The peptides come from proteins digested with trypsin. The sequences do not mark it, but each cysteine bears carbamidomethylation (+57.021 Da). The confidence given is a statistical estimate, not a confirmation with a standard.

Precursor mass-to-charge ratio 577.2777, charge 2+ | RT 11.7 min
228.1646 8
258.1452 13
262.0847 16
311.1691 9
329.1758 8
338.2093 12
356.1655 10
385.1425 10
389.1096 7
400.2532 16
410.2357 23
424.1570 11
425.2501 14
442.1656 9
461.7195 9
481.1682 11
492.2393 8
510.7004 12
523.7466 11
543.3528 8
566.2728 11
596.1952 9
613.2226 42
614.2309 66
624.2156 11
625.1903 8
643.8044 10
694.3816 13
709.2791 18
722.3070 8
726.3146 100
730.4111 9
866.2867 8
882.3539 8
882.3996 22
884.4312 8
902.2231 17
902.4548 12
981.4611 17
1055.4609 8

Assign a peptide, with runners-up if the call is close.
ATVGVIGNGDHN
Match probability: 99%

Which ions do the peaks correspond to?
* 311.1691 = b4-H2O
* 329.1758 = b4
* 385.1425 = y3
* 410.2357 = b5-H2O
* 424.1570 = y4-H2O
* 442.1656 = y4
* 596.1952 = y6-NH3
* 613.2226 = y6
* 694.3816 = b8-H2O
* 709.2791 = y7-NH3
* 726.3146 = y7
* 882.3996 = y9
* 884.4312 = b10
* 981.4611 = y10

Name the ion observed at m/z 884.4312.
The signal at m/z 884.4312 is annotated b10: the first 10 residues (ATVGVIGNGD), charge 1+.